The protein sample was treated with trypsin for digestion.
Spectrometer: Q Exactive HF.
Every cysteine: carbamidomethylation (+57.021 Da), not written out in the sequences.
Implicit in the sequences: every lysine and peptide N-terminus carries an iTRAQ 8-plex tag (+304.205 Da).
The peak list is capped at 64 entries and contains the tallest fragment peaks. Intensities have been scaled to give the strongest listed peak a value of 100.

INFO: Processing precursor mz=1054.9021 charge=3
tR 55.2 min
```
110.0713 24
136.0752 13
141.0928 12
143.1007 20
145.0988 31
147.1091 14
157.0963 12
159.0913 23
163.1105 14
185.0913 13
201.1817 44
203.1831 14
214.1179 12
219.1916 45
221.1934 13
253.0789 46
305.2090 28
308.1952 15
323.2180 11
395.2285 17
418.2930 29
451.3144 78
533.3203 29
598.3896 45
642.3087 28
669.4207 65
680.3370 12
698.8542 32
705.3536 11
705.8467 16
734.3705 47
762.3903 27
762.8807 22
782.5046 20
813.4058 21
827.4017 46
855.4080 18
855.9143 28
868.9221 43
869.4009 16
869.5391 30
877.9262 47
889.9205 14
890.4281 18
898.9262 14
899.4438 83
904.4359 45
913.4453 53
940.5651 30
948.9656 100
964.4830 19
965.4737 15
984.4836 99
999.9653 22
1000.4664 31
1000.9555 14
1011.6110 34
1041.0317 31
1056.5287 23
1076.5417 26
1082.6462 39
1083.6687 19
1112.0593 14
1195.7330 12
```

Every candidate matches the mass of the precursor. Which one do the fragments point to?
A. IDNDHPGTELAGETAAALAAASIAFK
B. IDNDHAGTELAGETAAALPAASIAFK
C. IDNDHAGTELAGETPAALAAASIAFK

A = IDNDHPGTELAGETAAALAAASIAFK. Totals of matched b and y ions: 25 for A, 13 for B and 19 for C.

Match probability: 0.99
Explained peaks: 451.3144 [y1], 598.3896 [y2], 669.4207 [y3], 782.5046 [y4], 869.5391 [y5], 940.5651 [y6], 1011.6110 [y7], 1082.6462 [y8], 1195.7330 [y9], 418.2930 [b1], 533.3203 [b2], 762.3903 [b4], 899.4438 [b5], 642.3087 [b9^2], 698.8542 [b10^2], 734.3705 [b11^2], 762.8807 [b12^2], 827.4017 [b13^2], 877.9262 [b14^2], 913.4453 [b15^2], 948.9656 [b16^2], 984.4836 [b17^2], 1041.0317 [b18^2], 1076.5417 [b19^2], 1112.0593 [b20^2], 868.9221 [b14-H2O^2], 904.4359 [b15-H2O^2], 214.1179 [int. AAA], 110.0713 [imm H], 305.2090 [tag ion]